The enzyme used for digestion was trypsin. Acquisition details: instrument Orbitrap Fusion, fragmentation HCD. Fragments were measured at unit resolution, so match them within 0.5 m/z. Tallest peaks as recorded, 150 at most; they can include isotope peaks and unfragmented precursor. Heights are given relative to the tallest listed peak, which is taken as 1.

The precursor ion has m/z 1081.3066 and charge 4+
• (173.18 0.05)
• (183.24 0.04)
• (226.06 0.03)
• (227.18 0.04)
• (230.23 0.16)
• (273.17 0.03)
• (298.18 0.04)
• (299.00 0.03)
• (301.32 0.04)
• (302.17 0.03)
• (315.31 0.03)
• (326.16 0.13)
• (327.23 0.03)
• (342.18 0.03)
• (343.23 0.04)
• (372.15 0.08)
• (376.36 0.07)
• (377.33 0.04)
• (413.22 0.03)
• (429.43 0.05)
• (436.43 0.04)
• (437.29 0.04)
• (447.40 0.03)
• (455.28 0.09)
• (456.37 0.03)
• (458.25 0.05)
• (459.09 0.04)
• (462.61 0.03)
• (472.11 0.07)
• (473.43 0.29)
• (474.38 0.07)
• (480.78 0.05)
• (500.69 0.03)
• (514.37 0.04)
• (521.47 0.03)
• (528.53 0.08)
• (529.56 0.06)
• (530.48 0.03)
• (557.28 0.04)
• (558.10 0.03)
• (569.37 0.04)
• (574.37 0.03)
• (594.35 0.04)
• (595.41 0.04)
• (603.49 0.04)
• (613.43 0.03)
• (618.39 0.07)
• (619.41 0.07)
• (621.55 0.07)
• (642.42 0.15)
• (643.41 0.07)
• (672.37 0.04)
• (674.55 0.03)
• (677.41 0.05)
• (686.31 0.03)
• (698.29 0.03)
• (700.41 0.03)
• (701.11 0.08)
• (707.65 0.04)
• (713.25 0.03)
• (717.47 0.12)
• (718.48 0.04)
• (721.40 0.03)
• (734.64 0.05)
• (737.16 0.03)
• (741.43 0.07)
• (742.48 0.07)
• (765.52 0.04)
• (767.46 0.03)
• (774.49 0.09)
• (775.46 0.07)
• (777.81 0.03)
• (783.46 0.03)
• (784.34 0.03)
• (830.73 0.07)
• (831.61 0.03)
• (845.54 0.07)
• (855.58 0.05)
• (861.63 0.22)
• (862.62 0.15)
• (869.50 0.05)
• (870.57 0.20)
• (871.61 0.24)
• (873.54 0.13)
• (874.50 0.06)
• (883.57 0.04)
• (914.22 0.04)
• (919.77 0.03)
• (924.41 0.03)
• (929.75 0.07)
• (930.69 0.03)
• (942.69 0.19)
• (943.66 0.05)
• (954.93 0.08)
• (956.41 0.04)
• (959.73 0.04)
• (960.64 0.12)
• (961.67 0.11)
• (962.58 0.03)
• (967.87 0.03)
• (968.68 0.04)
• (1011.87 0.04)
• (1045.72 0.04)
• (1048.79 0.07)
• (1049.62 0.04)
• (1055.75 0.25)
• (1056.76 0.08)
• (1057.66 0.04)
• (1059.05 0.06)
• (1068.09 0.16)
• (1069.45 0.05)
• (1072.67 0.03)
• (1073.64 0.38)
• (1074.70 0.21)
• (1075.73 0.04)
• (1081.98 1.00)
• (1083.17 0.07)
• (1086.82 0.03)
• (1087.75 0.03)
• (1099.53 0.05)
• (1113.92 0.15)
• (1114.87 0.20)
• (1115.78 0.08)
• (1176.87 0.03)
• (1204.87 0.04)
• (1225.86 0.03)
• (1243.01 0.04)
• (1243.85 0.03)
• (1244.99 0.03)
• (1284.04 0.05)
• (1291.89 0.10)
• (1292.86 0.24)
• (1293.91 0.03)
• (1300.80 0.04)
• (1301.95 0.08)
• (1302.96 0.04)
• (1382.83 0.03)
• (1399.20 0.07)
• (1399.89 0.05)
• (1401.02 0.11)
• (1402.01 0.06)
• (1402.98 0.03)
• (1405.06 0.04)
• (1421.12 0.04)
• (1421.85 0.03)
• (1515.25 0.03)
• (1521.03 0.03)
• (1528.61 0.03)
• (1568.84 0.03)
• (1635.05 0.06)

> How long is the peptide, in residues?
Residue count: 32.

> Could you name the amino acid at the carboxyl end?
Lysine, K.

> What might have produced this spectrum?
(tmt)-IC(cam)DVGVSLPLDENMTVTDPEAC(cam)YIGTEPWK(tmt)PK(tmt) [confident]

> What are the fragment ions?
y1 376.36, y2 473.43, y3 830.73, y5 1113.92, y8 1401.02, y8(2+) 701.11, b3 618.39, b4 717.47, b5 774.49, b6 873.54, b7 960.64, b8 1073.64, b10(2+) 642.42, y8-18 1382.83, b6-18 855.58, b8-18 1055.75, a1 315.31, y2 iso1 474.38, b4 iso1 718.48, y3 iso1 831.61, b6 iso1 874.50, b8-18 iso1 1056.76, b8 iso1 1074.70, y8 iso1 1402.01

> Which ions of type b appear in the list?
b3, b4, b5, b6, b7, b8 and b10.

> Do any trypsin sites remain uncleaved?
Missed cleavages: none.

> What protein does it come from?
Lymphokine-activated killer T-cell-originated protein kinase (PBK, Q96KB5), residues 184 to 215.